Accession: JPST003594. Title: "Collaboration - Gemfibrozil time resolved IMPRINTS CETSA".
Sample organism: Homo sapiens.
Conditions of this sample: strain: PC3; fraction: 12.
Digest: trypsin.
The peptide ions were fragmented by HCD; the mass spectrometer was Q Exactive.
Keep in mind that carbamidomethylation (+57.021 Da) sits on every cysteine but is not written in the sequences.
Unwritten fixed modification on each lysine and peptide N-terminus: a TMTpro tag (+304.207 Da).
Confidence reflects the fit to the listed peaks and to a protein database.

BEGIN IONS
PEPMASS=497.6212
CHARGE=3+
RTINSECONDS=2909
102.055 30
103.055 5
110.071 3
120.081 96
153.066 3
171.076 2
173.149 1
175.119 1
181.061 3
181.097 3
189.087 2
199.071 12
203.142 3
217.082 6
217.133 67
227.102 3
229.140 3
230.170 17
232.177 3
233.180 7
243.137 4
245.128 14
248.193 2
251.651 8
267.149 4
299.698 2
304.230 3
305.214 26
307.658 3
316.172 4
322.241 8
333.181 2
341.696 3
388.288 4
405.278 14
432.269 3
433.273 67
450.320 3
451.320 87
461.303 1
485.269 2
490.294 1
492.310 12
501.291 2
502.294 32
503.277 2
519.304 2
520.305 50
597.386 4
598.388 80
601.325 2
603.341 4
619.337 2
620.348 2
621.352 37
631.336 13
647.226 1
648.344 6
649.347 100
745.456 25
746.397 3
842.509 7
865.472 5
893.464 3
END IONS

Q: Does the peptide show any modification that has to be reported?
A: None.

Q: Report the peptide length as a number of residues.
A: Number of residues: 7.

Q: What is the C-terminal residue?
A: Lysine, i.e. K.

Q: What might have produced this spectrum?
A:
- QSEPFFK	99%

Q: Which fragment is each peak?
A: 451.320 is y1, 598.388 is y2, 299.698 is y2++, 745.456 is y3, 842.509 is y4, 433.273 is b1, 520.305 is b2, 649.347 is b3, 746.397 is b4, 893.464 is b5, 502.294 is b2-H2O, 503.277 is b2-NH3, 631.336 is b3-H2O, 405.278 is a1, 492.310 is a2, 621.352 is a3, 865.472 is a5, 189.087 is SE-CO internal, 199.071 is SE-H2O internal, 217.082 is SE internal, 217.133 is PF-CO internal, 227.102 is EP internal, 245.128 is PF internal, 102.055 is imm E, 120.081 is imm F, 305.214 is tag ion

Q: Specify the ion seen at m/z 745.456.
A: m/z 745.456 is assigned as y3, that is, the last 3 residues (FFK), charge 1+.

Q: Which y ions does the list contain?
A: y1, y2, y3 and y4.

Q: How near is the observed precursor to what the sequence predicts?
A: Theoretical m/z = 497.6215, thus error = -0.6 ppm.

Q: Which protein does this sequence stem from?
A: Glucose-6-phosphate 1-dehydrogenase (G6PD, P11413), residues 83 to 89.